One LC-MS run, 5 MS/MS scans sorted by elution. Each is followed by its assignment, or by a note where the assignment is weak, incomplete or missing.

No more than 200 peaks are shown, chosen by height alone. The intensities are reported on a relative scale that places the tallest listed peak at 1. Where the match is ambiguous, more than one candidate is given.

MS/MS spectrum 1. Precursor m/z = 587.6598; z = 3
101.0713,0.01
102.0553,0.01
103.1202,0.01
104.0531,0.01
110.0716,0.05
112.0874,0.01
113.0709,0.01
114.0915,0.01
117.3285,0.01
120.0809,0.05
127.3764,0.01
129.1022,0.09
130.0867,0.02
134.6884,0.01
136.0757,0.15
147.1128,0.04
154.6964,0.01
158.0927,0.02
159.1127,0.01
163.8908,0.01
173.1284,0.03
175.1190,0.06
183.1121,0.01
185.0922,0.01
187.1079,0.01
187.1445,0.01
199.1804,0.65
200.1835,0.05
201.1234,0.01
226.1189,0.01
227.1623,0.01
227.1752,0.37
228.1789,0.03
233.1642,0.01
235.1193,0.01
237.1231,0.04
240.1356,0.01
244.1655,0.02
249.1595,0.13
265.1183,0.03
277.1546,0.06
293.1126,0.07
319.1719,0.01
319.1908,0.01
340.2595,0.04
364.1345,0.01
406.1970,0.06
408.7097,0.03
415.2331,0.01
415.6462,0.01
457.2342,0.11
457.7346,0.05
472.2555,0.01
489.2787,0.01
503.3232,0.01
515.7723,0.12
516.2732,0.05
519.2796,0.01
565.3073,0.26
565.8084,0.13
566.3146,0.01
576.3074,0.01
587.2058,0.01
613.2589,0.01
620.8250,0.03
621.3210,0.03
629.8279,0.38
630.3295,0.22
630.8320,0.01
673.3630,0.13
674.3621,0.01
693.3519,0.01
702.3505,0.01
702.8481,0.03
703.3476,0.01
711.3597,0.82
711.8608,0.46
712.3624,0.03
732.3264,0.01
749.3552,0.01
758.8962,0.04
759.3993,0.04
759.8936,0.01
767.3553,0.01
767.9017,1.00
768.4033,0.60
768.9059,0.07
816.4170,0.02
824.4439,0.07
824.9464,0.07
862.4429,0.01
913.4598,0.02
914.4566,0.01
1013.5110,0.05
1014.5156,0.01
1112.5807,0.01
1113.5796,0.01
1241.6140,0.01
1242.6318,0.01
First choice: LILTEGKN[+0.9840]PPFFDIR
Chance of being right: 35%
What each peak is:
E immonium 102.0553
R-NH3 immonium 112.0874
F immonium 120.0809
y1-NH3 158.0927
y1 175.1190
a2 199.1804
a2 M+1 200.1835
b2 227.1752
b2 M+1 228.1789
b3 340.2595
y12-H2O^2 702.3505
y12-NH3^2 702.8481
y12-NH3^2 M+1 703.3476
y12^2 711.3597
y12^2 M+1 711.8608
y12^2 M+2 712.3624
y13-H2O^2 758.8962
y13-H2O^2 M+1 759.3993
y13^2 767.9017
y13^2 M+1 768.4033
y13^2 M+2 768.9059
y14^2 824.4439
y14^2 M+1 824.9464

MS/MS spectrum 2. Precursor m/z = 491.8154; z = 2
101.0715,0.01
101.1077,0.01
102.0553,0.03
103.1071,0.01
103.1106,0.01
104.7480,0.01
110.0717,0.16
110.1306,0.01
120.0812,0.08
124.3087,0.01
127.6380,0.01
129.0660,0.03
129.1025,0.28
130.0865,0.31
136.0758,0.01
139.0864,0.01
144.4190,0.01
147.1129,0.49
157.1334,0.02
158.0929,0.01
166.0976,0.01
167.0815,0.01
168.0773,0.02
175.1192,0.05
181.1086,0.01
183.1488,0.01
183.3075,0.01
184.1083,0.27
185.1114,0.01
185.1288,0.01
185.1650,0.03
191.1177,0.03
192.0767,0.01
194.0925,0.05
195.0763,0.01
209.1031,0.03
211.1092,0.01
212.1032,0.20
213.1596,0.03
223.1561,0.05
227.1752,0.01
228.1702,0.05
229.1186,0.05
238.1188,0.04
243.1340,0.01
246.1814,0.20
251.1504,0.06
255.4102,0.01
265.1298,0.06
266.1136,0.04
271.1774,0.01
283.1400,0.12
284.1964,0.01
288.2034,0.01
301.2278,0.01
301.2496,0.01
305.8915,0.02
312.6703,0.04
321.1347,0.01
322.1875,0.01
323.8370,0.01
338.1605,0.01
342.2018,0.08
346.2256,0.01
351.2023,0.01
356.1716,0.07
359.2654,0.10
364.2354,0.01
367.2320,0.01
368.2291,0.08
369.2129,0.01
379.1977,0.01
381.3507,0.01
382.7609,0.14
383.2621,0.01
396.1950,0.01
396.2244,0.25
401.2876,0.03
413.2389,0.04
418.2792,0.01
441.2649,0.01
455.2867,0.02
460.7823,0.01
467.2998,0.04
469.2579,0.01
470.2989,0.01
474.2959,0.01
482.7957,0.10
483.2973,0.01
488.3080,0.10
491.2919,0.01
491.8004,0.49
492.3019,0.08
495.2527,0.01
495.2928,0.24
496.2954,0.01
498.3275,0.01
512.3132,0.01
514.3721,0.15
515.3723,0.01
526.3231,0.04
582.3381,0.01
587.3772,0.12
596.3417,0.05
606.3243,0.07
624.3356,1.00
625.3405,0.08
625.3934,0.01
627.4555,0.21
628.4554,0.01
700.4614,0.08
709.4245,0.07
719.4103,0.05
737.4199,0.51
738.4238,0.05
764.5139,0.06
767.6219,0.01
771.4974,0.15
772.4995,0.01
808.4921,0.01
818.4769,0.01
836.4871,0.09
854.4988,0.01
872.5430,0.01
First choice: FAHLLILR
Chance of being right: 90%
Modified residues: none
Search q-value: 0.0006
What each peak is:
H immonium 110.0717
F immonium 120.0812
y1-NH3 158.0929
y1 175.1192
a2 191.1177
y2-NH3 271.1774
y2 288.2034
b3-H2O 338.1605
b3 356.1716
y6^2 382.7609
y6^2 M+1 383.2621
y3 401.2876
y7^2 418.2792
a4 441.2649
b4 469.2579
y4 514.3721
y4 M+1 515.3723
b5 582.3381
y5 627.4555
y5 M+1 628.4554
y6 764.5139

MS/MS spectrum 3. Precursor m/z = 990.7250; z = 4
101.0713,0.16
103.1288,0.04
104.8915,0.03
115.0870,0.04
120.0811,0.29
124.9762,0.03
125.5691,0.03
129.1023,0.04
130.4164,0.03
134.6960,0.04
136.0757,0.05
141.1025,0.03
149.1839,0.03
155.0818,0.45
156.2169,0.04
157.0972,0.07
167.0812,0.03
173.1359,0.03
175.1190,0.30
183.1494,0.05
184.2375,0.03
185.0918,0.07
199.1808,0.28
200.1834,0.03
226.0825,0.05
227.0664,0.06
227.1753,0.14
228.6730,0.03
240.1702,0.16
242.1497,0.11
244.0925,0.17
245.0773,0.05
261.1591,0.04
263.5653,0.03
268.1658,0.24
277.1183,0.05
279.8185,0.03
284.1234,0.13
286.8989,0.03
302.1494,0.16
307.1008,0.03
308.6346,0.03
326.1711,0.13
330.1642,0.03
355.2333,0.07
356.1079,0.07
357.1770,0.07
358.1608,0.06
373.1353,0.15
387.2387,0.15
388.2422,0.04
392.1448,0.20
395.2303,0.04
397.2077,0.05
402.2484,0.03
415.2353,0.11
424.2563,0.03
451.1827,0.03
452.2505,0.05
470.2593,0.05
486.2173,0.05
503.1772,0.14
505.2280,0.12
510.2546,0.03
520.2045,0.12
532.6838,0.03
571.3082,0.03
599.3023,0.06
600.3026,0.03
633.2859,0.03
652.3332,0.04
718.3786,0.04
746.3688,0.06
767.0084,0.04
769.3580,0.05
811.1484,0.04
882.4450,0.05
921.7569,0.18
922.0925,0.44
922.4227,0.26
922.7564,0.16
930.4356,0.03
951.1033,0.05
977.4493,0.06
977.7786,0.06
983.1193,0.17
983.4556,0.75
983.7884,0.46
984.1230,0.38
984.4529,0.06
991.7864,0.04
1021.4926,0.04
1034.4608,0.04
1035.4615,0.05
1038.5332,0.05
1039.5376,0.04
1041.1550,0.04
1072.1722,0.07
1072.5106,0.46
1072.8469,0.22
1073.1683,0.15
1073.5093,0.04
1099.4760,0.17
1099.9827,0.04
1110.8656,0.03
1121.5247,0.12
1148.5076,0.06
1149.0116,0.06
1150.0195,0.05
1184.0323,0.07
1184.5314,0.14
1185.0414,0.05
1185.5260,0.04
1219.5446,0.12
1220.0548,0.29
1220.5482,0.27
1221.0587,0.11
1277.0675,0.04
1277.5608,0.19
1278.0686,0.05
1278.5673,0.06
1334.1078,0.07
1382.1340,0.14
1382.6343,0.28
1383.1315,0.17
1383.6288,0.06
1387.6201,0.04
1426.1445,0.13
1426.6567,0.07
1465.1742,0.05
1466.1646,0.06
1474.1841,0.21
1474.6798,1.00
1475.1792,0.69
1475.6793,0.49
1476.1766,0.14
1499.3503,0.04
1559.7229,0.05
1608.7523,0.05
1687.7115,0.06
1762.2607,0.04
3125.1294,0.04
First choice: LLQDEFPGIPSPLDAAVECH[+15.9949]RGECQAEGVLFFQGDR
Chance of being right: 35%
What each peak is:
Q immonium 101.0713
F immonium 120.0811
y1 175.1190
a2 199.1808
a2 M+1 200.1834
b2 227.1753
AAV internal 242.1497
PGI internal 268.1658
FPG internal 302.1494
PLD internal 326.1711
b3 355.2333
LQD internal 357.1770
QDE internal 373.1353
DEF internal 392.1448
IPSP internal 395.2303
PLDA internal 397.2077
FPGI internal 415.2353
b4-H2O 452.2505
b4 470.2593
LQDE internal 486.2173
PSPLD internal 510.2546
QDEF internal 520.2045
a5 571.3082
b5 599.3023
b5 M+1 600.3026
a6 718.3786
b6 746.3688
y6 769.3580
y7 882.4450
y25^3 921.7569
y25^3 M+1 922.0925
y25^3 M+2 922.4227
y25^3 M+3 922.7564
y27^3 983.1193
y18^2 1034.4608
y9 1038.5332
y9 M+1 1039.5376
y30^3 1072.1722
y20^2 1148.5076
y20^2 M+1 1149.0116
y21^2 1184.0323
y21^2 M+1 1184.5314
y21^2 M+2 1185.0414
y22^2 1219.5446
y22^2 M+1 1220.0548
y22^2 M+2 1220.5482
y22^2 M+3 1221.0587
y23^2 1277.0675
y25^2 1382.1340
y25^2 M+1 1382.6343
y25^2 M+2 1383.1315
y25^2 M+3 1383.6288
y27-H2O^2 1465.1742
y27^2 1474.1841

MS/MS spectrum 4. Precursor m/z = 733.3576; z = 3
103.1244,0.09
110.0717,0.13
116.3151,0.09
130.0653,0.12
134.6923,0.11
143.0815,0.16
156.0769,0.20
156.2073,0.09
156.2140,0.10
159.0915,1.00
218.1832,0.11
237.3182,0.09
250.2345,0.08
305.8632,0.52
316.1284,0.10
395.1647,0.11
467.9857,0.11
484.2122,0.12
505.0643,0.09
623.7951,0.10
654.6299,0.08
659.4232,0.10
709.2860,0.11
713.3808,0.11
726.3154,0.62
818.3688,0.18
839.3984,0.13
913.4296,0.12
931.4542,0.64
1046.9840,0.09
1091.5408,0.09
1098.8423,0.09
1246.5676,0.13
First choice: SMGGKEDLIWELLNQAQEH
Chance of being right: 90%
Modified residues: none
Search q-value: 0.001
What each peak is:
H immonium 110.0717
y1 156.0769
W immonium 159.0915
WE internal 316.1284
y3-H2O 395.1647
y4 484.2122
b11^2 623.7951
y6-NH3 709.2860
y6 726.3154
b8 818.3688
y7 839.3984
b9 931.4542
b11 1246.5676

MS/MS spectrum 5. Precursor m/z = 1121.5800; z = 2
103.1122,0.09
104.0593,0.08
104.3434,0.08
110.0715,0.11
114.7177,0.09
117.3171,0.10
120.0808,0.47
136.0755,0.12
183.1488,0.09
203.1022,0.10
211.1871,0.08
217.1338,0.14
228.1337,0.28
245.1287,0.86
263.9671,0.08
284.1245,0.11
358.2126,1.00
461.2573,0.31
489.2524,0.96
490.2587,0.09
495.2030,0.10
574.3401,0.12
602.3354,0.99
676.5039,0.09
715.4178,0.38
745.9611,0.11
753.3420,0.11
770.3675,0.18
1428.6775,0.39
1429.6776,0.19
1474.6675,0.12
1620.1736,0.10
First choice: PFLMIIVPTDTQNIFFMSK
Chance of being right: 90%
Modified residues: none
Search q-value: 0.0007
What each peak is:
F immonium 120.0808
a2 217.1338
NI internal 228.1337
b2 245.1287
b3 358.2126
a4 461.2573
b4 489.2524
b4 M+1 490.2587
a5 574.3401
b5 602.3354
b6 715.4178
y12 1428.6775
y12 M+1 1429.6776

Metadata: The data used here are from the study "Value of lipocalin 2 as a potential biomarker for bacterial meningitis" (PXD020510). The sample was sourced from Homo sapiens. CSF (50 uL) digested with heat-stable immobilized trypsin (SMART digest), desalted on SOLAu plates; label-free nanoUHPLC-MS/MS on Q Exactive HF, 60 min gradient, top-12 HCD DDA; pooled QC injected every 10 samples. Sample conditions: material: cerebrospinal fluid. Protein digestion was performed with trypsin. For these measurements the instrument was Q Exactive HF.